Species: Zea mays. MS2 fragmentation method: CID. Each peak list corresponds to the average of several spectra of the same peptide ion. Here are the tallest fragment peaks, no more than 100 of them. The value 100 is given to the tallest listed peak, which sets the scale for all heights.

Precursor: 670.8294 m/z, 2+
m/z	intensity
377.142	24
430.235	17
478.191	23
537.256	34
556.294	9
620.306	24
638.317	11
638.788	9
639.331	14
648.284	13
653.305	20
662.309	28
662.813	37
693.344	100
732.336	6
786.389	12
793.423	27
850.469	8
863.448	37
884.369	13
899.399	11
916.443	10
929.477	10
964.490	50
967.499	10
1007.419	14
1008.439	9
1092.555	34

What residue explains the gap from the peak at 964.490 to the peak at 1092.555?
Gap of 128.065 observed, consistent with residue mass 128.059 for glutamine (Q).

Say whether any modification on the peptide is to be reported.
Yep: oxidation on M2.

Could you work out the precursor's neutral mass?
Taking the proton mass 1.00728 off the m/z and then multiplying by 2 gives 1339.644 Da.

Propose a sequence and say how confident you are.
1) TM[Oxidation]QTAVGVFGGEK (prob. 99%)

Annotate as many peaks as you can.
y5 537.26
y7 693.34
y9 863.45
y10 964.49
y11 1092.56
b3 377.14
b4 478.19
b6 648.28
precursor-NH3^2+ 662.31
precursor-NH3^2+ isotope 662.81

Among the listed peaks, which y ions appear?
y5, y7, y9, y10 and y11.

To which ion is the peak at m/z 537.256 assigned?
m/z 537.256 represents y5, namely the last 5 residues (FGGEK), charge 1+.

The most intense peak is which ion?
m/z 693.344 is y7: the last 7 residues (GVFGGEK), charge 1+.

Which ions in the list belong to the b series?
b3, b4 and b6.